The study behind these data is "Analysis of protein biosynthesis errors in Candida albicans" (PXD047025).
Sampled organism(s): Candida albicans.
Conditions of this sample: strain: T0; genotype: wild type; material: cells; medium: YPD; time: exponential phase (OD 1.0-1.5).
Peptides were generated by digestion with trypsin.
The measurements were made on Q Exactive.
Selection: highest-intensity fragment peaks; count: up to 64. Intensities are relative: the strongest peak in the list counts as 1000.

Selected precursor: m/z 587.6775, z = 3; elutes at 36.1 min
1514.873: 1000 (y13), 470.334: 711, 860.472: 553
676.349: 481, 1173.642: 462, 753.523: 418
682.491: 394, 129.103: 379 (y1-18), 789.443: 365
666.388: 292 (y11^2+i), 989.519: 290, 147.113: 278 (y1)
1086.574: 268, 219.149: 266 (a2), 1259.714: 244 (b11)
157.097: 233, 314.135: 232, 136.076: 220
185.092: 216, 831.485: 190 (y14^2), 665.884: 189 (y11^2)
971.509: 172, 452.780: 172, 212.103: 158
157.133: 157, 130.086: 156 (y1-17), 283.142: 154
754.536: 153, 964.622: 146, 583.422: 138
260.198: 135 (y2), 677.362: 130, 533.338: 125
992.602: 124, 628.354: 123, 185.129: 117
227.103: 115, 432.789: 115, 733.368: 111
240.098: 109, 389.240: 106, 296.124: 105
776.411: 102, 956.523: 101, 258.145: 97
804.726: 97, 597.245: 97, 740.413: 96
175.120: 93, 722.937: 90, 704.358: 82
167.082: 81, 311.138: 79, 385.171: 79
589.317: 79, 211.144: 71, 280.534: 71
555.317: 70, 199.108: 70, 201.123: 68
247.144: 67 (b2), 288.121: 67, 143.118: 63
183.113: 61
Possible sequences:
- VFAIAFTKRQPNQIK | 0.90
Modified residues: none; Theoretical neutral mass: 1760.0097 Da; Mass error: +0.5 ppm; Cleavages seen: 6 of 14; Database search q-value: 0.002; From protein: Small ribosomal subunit protein eS1 (RPS1, P40910); Location: 137-151; Species: Candida albicans; Residues the ladder does not order: A3-I4, A5-P11, N12-Q13
Likely co-fragmented peptide: SPEAITADLEK, 2+, precursor 587.30. Ions: b2 185.092, b3 314.135, b4 385.171, y3 389.240, y6 676.349, y8 860.472, y9 989.519, y10 1086.574